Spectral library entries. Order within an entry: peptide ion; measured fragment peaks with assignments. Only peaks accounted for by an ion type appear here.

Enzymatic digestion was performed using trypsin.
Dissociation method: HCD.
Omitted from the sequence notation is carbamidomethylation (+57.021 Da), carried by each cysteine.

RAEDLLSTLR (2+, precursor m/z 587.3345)
157.108 89 y1-H2O
158.092 78 y1-NH3
175.119 502 y1
314.207 85 internal LLS
357.188 76 b3
455.188 76 b4-NH3
472.215 569 b4
578.327 271 prec-H2O²⁺
578.820 999 prec-NH3²⁺
585.299 97 b5
698.383 131 b6
702.450 678 y6
785.414 70 b7
817.476 86 y7
886.461 204 b8
946.513 78 y8
971.551 162 a9
999.545 243 b9
1017.555 302 y9
Confidence in the match: 0.99

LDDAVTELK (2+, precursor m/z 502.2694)
129.102 200 y1-H2O
147.113 222 y1
201.123 440 a2
229.118 397 b2
260.197 231 y2
302.098 108 internal DDA
344.145 188 b3
371.229 86 y3-H2O
387.187 62 a4
389.239 76 y3
401.166 62 internal DDAV
415.182 82 b4
490.287 421 y4
589.355 317 y5
660.392 289 y6
775.419 931 y7
872.434 69 y8-H2O
890.445 999 y8
Confidence in the match: 0.99